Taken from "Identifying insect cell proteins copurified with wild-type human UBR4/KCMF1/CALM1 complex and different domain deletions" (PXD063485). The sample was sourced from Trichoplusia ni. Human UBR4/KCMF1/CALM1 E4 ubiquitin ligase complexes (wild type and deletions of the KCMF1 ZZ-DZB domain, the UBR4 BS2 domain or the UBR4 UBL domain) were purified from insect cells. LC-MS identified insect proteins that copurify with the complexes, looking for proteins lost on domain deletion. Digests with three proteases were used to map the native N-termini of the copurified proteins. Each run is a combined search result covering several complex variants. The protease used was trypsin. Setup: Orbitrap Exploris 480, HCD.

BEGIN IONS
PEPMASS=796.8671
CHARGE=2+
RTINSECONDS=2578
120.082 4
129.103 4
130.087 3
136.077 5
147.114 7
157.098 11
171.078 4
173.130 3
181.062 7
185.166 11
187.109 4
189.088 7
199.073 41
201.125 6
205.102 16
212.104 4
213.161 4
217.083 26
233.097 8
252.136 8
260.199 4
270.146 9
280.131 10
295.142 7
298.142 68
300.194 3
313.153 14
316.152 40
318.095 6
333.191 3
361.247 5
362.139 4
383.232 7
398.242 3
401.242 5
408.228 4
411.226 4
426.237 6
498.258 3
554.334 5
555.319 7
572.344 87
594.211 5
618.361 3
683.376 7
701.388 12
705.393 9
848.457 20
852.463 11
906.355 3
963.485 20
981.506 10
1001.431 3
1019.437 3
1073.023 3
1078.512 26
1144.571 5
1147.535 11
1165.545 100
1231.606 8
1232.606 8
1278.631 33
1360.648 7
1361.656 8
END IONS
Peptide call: TMESYEFSTAISAR
Reliability: 0.90
Calculated monoisotopic mass: 1591.7188 Da
Mass error: +0.5 ppm
Bond coverage: 8 of 13
Source protein: GDNF-inducible zinc finger protein 1-like (LOC113495557, A0A7E5VP96)
Fragment matches:
mz,ion
333.191,y3
618.361,y6
705.393,y7
852.463,y8
981.506,y9
1144.571,y10
1231.606,y11
1360.648,y12
233.097,b2
362.139,b3
205.102,a2
120.082,imm(F)
136.077,imm(Y)
1232.606,y11 13C
1361.656,y12 13C